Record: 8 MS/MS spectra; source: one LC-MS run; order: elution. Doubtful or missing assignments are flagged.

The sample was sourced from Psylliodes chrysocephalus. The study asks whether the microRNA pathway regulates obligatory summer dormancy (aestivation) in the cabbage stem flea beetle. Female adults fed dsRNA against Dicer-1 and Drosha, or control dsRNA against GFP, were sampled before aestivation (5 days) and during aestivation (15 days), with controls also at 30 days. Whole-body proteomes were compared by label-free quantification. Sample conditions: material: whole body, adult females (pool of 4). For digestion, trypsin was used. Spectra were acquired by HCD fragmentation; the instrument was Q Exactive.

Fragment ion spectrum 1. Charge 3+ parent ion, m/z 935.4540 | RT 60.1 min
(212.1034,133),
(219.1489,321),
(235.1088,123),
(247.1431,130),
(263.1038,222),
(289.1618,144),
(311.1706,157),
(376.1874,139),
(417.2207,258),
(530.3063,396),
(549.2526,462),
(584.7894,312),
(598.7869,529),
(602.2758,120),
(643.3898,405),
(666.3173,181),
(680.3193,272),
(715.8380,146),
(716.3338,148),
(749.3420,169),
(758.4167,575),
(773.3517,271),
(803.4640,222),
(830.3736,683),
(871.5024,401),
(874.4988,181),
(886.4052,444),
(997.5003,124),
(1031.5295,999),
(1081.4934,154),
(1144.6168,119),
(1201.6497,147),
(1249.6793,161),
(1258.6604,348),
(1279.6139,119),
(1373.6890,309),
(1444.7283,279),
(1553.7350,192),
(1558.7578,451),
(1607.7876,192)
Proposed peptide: FVSHMFHPNVYADGGIC[+57.0215]LDILQNR with an M+1 precursor - confident
Explained intensity: 77%
Peaks accounted for: 212.1034 is internal PN | 219.1489 is a_2 | 235.1088 is internal YA | 247.1431 is b_2 | 289.1618 is y_2 | 311.1706 is internal PNV | 417.2207 is y_3 | 530.3063 is y_4 | 549.2526 is b_9^2 | 598.7869 is b_10^2 | 602.2758 is b_5 | 643.3898 is y_5 | 680.3193 is b_11^2 | 715.8380 is b_12^2 | 716.3338 is b_12^2 iso1 | 749.3420 is b_6 | 758.4167 is y_6 | 773.3517 is b_13^2 | 830.3736 is b_15^2 | 871.5024 is y_7 | 886.4052 is b_7 | 1031.5295 is y_8 | 1144.6168 is y_9 | 1258.6604 is y_11 | 1373.6890 is y_12 | 1444.7283 is y_13 | 1607.7876 is y_14

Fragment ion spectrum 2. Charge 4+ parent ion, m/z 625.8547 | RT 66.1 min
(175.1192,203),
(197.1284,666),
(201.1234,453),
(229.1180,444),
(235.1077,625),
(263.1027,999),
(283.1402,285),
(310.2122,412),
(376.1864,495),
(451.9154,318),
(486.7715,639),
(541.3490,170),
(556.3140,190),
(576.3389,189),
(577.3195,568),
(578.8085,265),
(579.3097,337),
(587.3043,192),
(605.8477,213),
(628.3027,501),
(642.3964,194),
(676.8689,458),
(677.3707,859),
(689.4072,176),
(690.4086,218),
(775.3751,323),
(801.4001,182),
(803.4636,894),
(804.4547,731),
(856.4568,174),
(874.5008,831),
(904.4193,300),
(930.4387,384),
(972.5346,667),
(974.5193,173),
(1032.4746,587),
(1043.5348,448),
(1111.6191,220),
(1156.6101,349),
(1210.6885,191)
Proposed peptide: VETGVLKPGMVVVFAPANITTEVK with an M+1 precursor - probable
Explained intensity: 29%
Peaks accounted for: 201.1234 is a_2 | 229.1180 is b_2 | 283.1402 is internal PAN | 486.7715 is y_9^2 | 556.3140 is b_11^2 | 577.3195 is y_5 | 605.8477 is b_12^2 | 690.4086 is y_6 | 804.4547 is y_7 | 972.5346 is y_9 | 1111.6191 is b_11 | 1210.6885 is b_12

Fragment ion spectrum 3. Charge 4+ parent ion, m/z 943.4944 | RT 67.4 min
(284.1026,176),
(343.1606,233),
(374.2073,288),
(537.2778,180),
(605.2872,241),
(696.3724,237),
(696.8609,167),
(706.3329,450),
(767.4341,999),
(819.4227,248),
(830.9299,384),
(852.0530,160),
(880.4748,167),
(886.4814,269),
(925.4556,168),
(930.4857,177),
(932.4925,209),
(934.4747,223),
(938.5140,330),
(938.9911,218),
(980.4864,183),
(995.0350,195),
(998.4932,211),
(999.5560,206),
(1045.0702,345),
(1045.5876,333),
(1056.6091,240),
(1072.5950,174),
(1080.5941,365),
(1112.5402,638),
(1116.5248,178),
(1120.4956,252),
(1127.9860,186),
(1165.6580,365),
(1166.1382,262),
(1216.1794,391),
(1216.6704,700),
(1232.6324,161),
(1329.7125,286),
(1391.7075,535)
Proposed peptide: STPDHVLTFNPETGLATLEIIKPTPDDEKIYSVK with an M+2 precursor - possible
Peaks accounted for: 886.4814 is y_24^3 | 980.4864 is b_9-H2O | 998.4932 is b_9 | 1045.0702 is y_18^2 | 1080.5941 is y_19^2 | 1112.5402 is b_10 | 1165.6580 is y_21^2 | 1216.1794 is y_22^2 | 1216.6704 is y_22^2 iso1 | 1391.7075 is y_12

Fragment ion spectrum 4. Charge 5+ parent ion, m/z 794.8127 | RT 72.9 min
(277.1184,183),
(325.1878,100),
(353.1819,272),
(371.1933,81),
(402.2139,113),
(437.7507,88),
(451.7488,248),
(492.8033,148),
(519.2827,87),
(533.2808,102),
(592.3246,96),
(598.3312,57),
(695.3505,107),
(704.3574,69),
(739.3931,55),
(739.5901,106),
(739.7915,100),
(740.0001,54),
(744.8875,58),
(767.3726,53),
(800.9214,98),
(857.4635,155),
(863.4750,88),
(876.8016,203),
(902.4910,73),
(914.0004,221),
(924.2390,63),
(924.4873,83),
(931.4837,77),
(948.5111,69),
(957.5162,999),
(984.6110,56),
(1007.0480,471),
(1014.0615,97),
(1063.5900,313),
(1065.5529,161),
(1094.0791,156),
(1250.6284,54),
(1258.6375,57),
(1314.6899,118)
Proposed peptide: FEPPLFHPNVYPSGTVC[+57.0215]LSLLDEEKDWRPAITIK with an M+1 precursor - probable
Explained intensity: 48%
Peaks accounted for: 277.1184 is b_2 | 492.8033 is y_8^2 | 592.3246 is internal PPLFH | 739.3931 is y_32^5 | 739.5901 is y_32^5 iso1 | 739.7915 is y_32^5 iso2 | 800.9214 is y_13^2 | 857.4635 is y_14^2 | 876.8016 is y_23^3 | 914.0004 is y_15^2 | 948.5111 is y_16-H2O^2 | 957.5162 is y_16^2 | 1014.0615 is y_17^2 | 1094.0791 is y_18^2 | 1314.6899 is y_23^2

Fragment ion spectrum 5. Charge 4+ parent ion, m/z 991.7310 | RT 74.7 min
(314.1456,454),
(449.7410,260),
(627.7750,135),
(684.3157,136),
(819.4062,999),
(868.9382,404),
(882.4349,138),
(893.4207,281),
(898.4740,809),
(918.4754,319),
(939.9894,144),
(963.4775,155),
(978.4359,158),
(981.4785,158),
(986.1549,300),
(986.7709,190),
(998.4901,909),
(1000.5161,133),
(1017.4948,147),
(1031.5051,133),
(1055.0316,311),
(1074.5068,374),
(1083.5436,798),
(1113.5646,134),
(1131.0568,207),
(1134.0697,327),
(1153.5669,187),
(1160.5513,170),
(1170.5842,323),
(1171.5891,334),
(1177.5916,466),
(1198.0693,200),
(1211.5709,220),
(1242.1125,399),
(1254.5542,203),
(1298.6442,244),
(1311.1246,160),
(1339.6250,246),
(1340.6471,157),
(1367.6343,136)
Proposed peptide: NQAPDAFYAFELLESTGIC[+57.0215]VVPGSGFGQRPGTHHFR with an M+1 precursor - probable
Explained intensity: 53%
Peaks accounted for: 314.1456 is b_3 | 819.4062 is y_15^2 | 868.9382 is y_16^2 | 918.4754 is y_17^2 | 978.4359 is b_9 | 998.4901 is y_18^2 | 1055.0316 is y_19^2 | 1083.5436 is y_20^2 | 1134.0697 is y_21^2 | 1177.5916 is y_22^2 | 1242.1125 is y_23^2 | 1254.5542 is b_11 | 1298.6442 is y_24^2 | 1339.6250 is a_12 | 1367.6343 is b_12

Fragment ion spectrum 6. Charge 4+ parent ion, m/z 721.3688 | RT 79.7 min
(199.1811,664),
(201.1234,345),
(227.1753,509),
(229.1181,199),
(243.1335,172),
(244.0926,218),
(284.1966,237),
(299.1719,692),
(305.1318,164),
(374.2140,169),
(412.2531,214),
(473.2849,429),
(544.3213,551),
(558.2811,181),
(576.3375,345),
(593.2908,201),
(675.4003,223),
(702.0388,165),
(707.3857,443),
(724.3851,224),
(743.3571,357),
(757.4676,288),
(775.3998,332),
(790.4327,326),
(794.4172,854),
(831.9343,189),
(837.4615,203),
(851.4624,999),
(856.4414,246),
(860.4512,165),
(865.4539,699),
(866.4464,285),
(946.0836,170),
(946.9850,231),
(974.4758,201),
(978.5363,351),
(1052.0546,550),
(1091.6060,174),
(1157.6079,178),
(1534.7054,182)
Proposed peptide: NAILSDEIYC[+57.0215]PPETSVLLASYAVQAR with an M+2 precursor - confident
Explained intensity: 58%
Peaks accounted for: 199.1811 is internal IL-CO | 201.1234 is internal LS | 227.1753 is internal IL | 243.1335 is internal EI | 299.1719 is b_3 | 374.2140 is y_3 | 412.2531 is b_4 | 473.2849 is y_4 | 544.3213 is y_5 | 707.3857 is y_6 | 743.3571 is b_7 | 794.4172 is y_7 | 851.4624 is y_16^2 | 856.4414 is b_8 | 865.4539 is y_8 | 978.5363 is y_9

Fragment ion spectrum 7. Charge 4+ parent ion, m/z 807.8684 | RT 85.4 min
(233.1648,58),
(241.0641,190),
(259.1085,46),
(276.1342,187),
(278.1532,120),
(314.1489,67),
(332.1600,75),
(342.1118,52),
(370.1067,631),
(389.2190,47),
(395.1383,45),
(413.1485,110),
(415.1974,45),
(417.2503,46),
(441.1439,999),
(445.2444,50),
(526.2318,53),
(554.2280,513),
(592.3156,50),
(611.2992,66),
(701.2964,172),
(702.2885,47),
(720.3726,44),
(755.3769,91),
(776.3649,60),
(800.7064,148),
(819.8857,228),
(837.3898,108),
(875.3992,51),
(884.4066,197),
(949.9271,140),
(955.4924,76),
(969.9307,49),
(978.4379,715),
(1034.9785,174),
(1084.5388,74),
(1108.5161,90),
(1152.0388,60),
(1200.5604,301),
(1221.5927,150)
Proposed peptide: C[+39.9949]PEALFQPSFLGMESC[+57.0215]GIHETVYNSIMK - likely
Peaks accounted for: 241.0641 is b_2 | 276.1342 is internal FQ | 278.1532 is y_2 | 314.1489 is internal PSF-H2O | 332.1600 is internal PSF | 342.1118 is a_3 | 370.1067 is b_3 | 389.2190 is internal LFQ | 413.1485 is a_4 | 441.1439 is b_4 | 445.2444 is internal PSFL | 526.2318 is a_5 | 554.2280 is b_5 | 592.3156 is y_5 | 611.2992 is y_10^2 | 701.2964 is b_6 | 755.3769 is y_6 | 776.3649 is y_13^2 | 800.7064 is y_21^3 | 819.8857 is y_14^2 | 875.3992 is y_15-H2O^2 | 884.4066 is y_15^2 | 949.9271 is y_16^2 | 955.4924 is y_8 | 969.9307 is y_17-NH3^2 | 978.4379 is y_17^2 | 1034.9785 is y_18^2 | 1084.5388 is y_9 | 1108.5161 is y_19^2 | 1152.0388 is y_20^2 | 1200.5604 is y_21^2 | 1221.5927 is y_10

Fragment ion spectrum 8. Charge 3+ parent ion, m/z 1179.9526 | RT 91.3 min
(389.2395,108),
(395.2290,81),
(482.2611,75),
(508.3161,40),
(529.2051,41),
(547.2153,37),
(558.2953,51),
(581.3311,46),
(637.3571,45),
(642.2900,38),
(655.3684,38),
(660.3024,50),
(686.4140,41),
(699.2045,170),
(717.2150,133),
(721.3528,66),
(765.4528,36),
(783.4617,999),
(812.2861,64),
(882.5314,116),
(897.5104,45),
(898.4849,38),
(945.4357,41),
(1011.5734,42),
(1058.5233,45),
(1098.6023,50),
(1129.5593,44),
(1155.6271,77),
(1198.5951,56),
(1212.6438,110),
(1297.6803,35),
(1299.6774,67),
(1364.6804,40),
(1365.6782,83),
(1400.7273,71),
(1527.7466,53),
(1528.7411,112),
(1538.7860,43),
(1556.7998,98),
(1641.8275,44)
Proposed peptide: EASQMLN[+0.9840]GLLASLNLPAAIEVTSGGSEVPPSILEK with an M+1 precursor - probable
Explained intensity: 70%
Peaks accounted for: 389.2395 is y_3 | 395.2290 is internal PPSI | 482.2611 is internal PAAIE | 508.3161 is internal PPSIL | 529.2051 is b_5-H2O | 547.2153 is b_5 | 581.3311 is internal PAAIEV | 637.3571 is internal PPSILE | 642.2900 is b_6-H2O | 660.3024 is b_6 | 686.4140 is y_6 | 765.4528 is y_7-H2O | 783.4617 is y_7 | 882.5314 is y_8 | 945.4357 is b_9 | 1011.5734 is y_9 | 1058.5233 is b_10 | 1098.6023 is y_10 | 1129.5593 is b_11 | 1155.6271 is y_11 | 1212.6438 is y_12 | 1299.6774 is y_13 | 1400.7273 is y_14 | 1538.7860 is b_15-H2O | 1556.7998 is b_15